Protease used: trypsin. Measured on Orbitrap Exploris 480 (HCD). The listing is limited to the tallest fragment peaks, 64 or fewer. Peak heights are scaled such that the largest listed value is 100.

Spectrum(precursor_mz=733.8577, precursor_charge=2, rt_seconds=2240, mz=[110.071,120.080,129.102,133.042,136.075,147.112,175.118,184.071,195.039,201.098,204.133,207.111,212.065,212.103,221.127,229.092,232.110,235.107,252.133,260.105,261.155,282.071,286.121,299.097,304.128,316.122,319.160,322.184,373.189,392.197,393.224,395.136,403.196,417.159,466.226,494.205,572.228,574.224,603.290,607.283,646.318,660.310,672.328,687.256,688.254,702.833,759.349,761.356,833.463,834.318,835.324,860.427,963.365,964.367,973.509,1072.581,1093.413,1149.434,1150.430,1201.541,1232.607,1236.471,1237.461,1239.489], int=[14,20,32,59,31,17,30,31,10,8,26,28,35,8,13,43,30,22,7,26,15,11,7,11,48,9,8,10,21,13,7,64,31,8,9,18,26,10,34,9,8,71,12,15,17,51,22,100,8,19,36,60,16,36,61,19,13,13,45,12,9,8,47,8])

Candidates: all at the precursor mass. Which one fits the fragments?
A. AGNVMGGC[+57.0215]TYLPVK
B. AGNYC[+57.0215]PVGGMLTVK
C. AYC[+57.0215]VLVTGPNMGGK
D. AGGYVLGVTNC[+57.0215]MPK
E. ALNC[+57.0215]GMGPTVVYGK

Final answer: C, AYC[+57.0215]VLVTGPNMGGK. Counting the matched b and y ions gives 1 for A, 1 for B, 15 for C, 1 for D and 2 for E.

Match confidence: near certain
What each peak is: 129.102 y1-H2O, 133.042 Imm-C(cam), 136.075 Imm-Y, 147.112 y1, 204.133 y2, 207.111 a2, 235.107 b2, 261.155 y3, 373.189 int(C[+57.0215]VL), 392.197 y4, 395.136 b3, 494.205 b4, 603.290 y6, 607.283 b5, 660.310 y7, 761.356 y8, 860.427 y9, 973.509 y10, 1072.581 y11, 1232.607 y12